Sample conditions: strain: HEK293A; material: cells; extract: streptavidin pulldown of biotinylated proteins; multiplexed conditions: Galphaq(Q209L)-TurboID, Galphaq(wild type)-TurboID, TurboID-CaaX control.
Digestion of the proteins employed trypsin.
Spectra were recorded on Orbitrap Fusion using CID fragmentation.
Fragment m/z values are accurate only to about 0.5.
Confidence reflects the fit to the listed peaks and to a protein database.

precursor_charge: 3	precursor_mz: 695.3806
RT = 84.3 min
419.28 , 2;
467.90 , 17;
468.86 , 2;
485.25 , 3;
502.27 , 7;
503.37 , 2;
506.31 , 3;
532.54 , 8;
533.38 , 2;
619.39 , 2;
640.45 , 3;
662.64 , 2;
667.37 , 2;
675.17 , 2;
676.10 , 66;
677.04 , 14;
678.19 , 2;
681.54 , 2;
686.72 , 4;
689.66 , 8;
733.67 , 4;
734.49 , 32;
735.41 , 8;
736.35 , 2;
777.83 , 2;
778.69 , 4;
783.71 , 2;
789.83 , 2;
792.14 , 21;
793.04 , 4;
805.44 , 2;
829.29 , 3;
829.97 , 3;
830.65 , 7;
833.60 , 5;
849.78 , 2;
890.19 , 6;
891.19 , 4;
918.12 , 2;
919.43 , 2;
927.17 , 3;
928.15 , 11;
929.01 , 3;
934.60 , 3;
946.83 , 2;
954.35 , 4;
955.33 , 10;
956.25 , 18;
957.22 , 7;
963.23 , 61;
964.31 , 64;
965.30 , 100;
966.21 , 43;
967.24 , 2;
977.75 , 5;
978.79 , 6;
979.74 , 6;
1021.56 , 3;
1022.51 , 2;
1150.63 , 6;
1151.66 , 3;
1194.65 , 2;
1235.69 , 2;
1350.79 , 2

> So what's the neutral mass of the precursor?
Using (m/z − 1.00728) × 3, the mass is 2083.120 Da.

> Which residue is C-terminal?
Residue: arginine (R).

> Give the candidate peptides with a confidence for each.
[TMTpro]-NSIDASEEK[TMTpro]PVMR
Match confidence: 99%
Runners-up: n/a

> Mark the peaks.
419.28 -> b1; 467.90 -> y5++; 506.31 -> b2; 532.54 -> y6++; 619.39 -> b3; 640.45 -> y8++; 676.10 -> y9++; 733.67 -> y10++; 734.49 -> b4; 735.41 -> b4 iso1; 792.14 -> b9++; 805.44 -> b5; 833.60 -> y12++; 890.19 -> b11++; 934.60 -> y5; 955.33 -> b12++; 1021.56 -> b7; 1022.51 -> b7 iso1; 1150.63 -> b8; 1151.66 -> b8 iso1; 1350.79 -> y9

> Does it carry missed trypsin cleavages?
None present.

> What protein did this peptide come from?
Lymphoid-specific helicase (HELLS, Q9NRZ9), residues 114 to 126.